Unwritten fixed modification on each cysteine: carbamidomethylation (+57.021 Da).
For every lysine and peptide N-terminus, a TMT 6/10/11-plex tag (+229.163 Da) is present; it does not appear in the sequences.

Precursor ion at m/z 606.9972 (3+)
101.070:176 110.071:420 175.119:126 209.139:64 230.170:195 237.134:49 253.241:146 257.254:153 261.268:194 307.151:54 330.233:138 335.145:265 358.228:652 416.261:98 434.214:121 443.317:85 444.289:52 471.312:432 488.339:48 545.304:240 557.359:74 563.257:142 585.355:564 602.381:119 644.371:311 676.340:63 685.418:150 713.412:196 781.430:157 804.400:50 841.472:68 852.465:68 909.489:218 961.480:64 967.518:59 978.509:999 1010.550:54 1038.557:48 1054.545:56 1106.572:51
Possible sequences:
* QINQQS[Dehydrated]GAHVELQR, probability 90%
Formula: C74[13C]4H128N25[15N]O24
Calculated monoisotopic mass: 1817.9699 Da
Intensity explained: 83%
Cleavages seen: 12 of 13
Organism: Mytilus galloprovincialis
Residues whose order the peaks leave open: L12-Q13
Annotated peaks: {"175.119": "y1", "416.261": "y3", "545.304": "y4", "644.371": "y5", "781.430": "y6", "852.465": "y7", "909.489": "y8", "978.509": "y9", "1106.572": "y10", "358.228": "b1", "471.312": "b2", "585.355": "b3", "713.412": "b4", "841.472": "b5", "967.518": "b7", "1038.557": "b8", "961.480": "y9-NH3", "330.233": "a1", "443.317": "a2", "557.359": "a3", "685.418": "a4", "1010.550": "a8", "209.139": "int(HV-CO)", "237.134": "int(HV)", "335.145": "int(S[Dehydrated]GAH)", "101.070": "imm. Q", "110.071": "imm. H", "230.170": "cleaved tag"}

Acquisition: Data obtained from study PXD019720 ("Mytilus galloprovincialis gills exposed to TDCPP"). The sample is from Mytilus galloprovincialis. Sample details: run type: fraction series; material: gills; mixed conditions: control, solvent control (acetone) and TDCPP 10 µg/L at 7 and 28 days; extract: high pH reversed-phase peptide fraction; fraction: fraction 6. The proteins were cleaved with trypsin. The spectra were recorded on LTQ Orbitrap Elite.